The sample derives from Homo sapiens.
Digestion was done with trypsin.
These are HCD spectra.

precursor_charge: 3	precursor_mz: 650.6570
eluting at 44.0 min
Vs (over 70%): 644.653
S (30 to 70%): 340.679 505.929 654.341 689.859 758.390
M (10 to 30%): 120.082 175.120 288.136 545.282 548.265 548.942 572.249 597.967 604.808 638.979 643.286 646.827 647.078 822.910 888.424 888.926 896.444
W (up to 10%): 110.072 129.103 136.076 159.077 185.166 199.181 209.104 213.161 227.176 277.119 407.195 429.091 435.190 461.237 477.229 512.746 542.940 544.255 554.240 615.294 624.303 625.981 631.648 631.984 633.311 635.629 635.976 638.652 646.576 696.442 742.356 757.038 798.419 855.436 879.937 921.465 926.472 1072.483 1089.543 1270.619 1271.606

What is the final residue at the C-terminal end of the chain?
R = arginine.

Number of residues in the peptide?
Residues: 18.

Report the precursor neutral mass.
1948.949 Da, which is the difference m/z − 1.00728 multiplied by 3.

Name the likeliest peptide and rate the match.
GTFEHAVLAAGTDFRSDR (99%)

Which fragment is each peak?
175.12	y(1)
340.68	y(5)++
477.23	y(8)++
512.75	y(9)++
548.27	y(10)++
604.81	y(11)++
654.34	y(12)++
689.86	y(13)++
758.39	y(14)++
822.91	y(15)++
548.94	y(15)+++
896.44	y(16)++
597.97	y(16)+++
631.65	y(17)+++
159.08	b(2)
435.19	b(4)
572.25	b(5)
643.29	b(6)
742.36	b(7)
855.44	b(8)
926.47	b(9)
1270.62	b(13)
888.42	b(17)++
288.14	b(3)-H2O
554.24	b(5)-H2O
407.20	a(4)
544.26	a(5)
615.29	a(6)
644.65	precursor-H2O+++
185.17	VL-CO internal
209.10	HA internal
213.16	VL internal
277.12	FE internal
110.07	immonium H
120.08	immonium F
631.98	y(17)+++ M+1
888.93	b(17)++ M+1